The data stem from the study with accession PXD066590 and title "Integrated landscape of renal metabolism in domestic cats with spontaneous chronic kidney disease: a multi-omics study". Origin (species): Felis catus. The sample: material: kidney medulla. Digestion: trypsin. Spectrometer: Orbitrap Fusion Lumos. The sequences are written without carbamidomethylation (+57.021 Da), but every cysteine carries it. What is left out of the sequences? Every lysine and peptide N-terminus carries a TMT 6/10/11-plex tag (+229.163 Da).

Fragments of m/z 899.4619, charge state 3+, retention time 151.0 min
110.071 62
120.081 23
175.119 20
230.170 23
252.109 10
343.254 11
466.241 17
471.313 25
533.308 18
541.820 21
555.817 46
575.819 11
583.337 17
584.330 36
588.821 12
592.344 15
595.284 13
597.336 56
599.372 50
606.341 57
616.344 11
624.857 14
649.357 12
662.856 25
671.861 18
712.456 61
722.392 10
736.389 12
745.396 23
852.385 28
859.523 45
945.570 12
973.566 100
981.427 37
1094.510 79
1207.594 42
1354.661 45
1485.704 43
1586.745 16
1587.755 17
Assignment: LQQLFNHTMFILEQEEYQR, 0.99
Mass error: +0.3 ppm
Matched intensity: 85%
Order taken from the database: Q14-E15, Y17-Q18
Assignments:
- 973.566: b6
- 1094.510: y8
- 110.071: immonium H
- 712.456: b4
- 606.341: b8(2+)
- 597.336: b8-H2O(2+)
- 599.372: b3
- 555.817: b7(2+)
- 859.523: b5
- 1354.661: y10
- 1485.704: y11
- 1207.594: y9
- 981.427: y7
- 852.385: y6
- 662.856: b9-H2O(2+)
- 471.313: b2
- 745.396: b10(2+)
- 230.170: whole tag
- 120.081: immonium F
- 175.119: y1
- 671.861: b9(2+)
- 466.241: y3
- 1587.755: y12 iso1
- 1586.745: y12
- 595.284: y4
- 945.570: a6
- 736.389: b10-H2O(2+)
- 343.254: b1
- 252.109: int NH